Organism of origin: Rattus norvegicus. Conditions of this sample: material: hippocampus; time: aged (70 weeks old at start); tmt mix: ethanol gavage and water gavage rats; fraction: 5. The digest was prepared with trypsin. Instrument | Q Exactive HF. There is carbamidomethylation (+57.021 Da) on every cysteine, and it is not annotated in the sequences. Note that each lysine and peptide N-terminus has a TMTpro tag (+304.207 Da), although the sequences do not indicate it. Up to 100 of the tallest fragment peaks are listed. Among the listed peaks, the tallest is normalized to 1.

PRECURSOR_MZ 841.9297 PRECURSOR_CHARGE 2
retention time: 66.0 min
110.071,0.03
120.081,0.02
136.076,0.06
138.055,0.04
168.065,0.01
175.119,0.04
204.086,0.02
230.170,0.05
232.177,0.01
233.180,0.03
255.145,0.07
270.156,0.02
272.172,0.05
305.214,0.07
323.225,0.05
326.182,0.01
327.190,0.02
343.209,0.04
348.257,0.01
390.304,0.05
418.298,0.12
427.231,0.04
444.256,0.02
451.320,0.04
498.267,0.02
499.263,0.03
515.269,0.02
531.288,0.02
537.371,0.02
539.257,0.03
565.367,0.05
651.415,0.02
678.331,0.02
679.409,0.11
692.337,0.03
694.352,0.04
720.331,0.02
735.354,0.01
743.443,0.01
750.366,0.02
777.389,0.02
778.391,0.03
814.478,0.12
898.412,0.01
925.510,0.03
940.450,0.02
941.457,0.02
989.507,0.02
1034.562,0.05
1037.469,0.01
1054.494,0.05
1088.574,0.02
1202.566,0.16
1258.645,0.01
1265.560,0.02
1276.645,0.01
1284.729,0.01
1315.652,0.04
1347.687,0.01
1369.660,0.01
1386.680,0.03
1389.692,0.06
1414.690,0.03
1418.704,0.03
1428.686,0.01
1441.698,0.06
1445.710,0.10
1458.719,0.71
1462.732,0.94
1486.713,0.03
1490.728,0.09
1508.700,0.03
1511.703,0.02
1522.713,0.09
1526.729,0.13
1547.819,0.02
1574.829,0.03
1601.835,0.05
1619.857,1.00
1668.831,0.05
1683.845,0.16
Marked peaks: 120.081 [imm F] | 136.076 [imm Y] | 175.119 [y1] | 255.145 [y2-NH3] | 272.172 [y2] | 305.214 [intact tag] | 326.182 [y3-NH3] | 343.209 [y3] | 390.304 [a1] | 418.298 [b1] | 427.231 [y4-NH3] | 444.256 [y4] | 531.288 [y5] | 537.371 [a2] | 565.367 [b2] | 651.415 [a3] | 679.409 [b3] | 694.352 [y6] | 777.389 [y7-CH4SO] | 925.510 [b5-CH4SO] | 940.450 [y8-CH4SO] | 941.457 [y8-CH4SO 13C] | 989.507 [b5] | 1054.494 [y9-CH4SO] | 1088.574 [b6-CH4SO] | 1265.560 [y10] | 1276.645 [b8-CH4SO] | 1347.687 [b9-CH4SO] | 1490.728 [b10-H2O]
Sequence: LFNYM(ox)YSTAPR
Confidence: very strong
Calculated monoisotopic mass: 1681.8459 Da | Matched intensity: 20% | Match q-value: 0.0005 | Neutral mass: 1681.845 Da | Stretches of unproven order: Y4-M5